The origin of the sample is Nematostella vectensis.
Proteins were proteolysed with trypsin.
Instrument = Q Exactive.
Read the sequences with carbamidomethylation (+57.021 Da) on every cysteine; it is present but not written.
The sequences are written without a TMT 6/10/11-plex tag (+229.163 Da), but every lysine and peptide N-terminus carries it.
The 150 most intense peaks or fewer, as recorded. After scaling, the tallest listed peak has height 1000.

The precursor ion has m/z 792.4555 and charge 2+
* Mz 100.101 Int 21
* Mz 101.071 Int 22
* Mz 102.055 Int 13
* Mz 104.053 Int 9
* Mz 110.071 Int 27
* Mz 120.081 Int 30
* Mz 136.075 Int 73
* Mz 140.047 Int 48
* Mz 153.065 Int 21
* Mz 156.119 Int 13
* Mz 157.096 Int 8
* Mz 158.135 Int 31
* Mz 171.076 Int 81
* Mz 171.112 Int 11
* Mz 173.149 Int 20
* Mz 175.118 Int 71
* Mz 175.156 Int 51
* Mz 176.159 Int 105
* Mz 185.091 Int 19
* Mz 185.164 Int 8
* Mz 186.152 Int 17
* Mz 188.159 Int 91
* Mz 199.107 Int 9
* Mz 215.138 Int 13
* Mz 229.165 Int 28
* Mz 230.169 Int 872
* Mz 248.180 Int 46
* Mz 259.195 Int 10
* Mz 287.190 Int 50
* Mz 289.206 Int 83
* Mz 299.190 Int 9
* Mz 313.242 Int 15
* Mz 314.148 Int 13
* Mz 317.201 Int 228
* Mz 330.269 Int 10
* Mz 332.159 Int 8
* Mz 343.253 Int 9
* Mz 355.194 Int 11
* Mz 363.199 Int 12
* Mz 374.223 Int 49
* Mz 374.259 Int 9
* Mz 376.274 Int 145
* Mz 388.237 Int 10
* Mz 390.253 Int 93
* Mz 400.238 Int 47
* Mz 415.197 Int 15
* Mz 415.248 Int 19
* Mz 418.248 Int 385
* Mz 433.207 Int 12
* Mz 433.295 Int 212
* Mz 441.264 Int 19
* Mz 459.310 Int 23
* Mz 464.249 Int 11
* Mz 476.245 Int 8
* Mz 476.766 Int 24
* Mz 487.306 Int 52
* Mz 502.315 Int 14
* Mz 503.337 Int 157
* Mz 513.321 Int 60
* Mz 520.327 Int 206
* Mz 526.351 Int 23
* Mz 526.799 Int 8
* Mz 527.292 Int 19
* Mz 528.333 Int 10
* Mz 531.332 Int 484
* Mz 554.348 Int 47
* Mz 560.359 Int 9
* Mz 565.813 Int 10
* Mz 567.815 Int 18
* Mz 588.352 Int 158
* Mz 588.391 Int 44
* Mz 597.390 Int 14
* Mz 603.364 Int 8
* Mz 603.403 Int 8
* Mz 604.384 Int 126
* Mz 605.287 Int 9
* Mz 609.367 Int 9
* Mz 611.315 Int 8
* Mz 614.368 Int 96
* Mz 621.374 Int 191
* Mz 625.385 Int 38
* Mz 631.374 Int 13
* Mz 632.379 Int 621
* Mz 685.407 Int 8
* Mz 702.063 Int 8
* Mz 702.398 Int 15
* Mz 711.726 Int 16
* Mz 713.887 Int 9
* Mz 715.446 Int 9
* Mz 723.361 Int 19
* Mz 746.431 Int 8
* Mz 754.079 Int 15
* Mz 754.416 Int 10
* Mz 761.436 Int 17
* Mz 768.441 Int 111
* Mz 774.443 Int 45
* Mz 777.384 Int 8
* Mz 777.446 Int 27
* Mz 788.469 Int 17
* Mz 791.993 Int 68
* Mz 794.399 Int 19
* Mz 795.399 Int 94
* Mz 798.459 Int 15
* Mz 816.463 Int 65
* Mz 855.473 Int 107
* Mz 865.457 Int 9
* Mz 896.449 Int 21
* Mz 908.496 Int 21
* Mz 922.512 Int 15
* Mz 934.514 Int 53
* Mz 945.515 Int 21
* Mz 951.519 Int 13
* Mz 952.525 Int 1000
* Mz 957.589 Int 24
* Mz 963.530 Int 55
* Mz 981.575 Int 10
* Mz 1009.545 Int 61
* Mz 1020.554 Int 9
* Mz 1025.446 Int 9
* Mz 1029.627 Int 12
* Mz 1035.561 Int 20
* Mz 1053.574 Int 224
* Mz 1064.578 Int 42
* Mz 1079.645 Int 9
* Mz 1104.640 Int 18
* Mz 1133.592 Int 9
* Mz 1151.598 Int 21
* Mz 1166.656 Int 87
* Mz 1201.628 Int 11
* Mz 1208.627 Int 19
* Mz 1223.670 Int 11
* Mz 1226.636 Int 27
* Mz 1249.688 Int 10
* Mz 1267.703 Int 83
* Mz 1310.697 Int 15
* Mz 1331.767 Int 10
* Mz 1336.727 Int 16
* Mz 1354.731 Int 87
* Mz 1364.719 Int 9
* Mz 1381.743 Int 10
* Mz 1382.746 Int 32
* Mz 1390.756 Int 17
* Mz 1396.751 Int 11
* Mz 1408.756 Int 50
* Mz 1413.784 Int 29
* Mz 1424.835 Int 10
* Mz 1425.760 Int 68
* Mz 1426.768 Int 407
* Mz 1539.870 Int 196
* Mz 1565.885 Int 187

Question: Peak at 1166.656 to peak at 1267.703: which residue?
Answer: The gap comes to 101.047. The residue that fits is threonine (T), residue mass 101.048.

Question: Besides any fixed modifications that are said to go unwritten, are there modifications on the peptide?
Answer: No reportable modification.

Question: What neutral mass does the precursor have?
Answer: From (m/z − 1.00728) × 2 we get 1582.896 Da.

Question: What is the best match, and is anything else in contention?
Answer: {"STLTPSFTSGK": 0.99}

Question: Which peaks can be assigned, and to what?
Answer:
imm F	120.081
int PS-CO	157.096
int TP-CO	171.112
int PS	185.091
int TP	199.107
int TL	215.138
tag ion	230.169
a1	289.206
int PSF-H2O	314.148
b1	317.201
int PSF	332.159
y1	376.274
a2	390.253
b2-H2O	400.238
b2	418.248
int TPSF	433.207
y2	433.295
y7^2	476.766
y3-H2O	502.315
a3	503.337
b3-H2O	513.321
y3	520.327
y8^2	527.292
b3	531.332
y4-H2O	603.364
a4	604.384
b4-H2O	614.368
y4	621.374
b4	632.379
y5	768.441
a6	788.469
b6-H2O	798.459
b6	816.463
y6	855.473
y7-H2O	934.514
b7-H2O	945.515
y7	952.525
b7	963.530
y8-H2O	1035.561
y8	1053.574
b8	1064.578
b9-H2O	1133.592
y9	1166.656
b10	1208.627
y10-H2O	1249.688
y10	1267.703

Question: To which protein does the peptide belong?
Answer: Cytochrome P450 (NEMVEDRAFT_v1g176140, A7T162), residues 125 to 135.

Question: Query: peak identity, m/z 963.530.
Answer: Peak at m/z 963.530, assigned b7: the first 7 residues (STLTPSF), charge 1+.

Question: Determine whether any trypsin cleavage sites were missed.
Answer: It has none.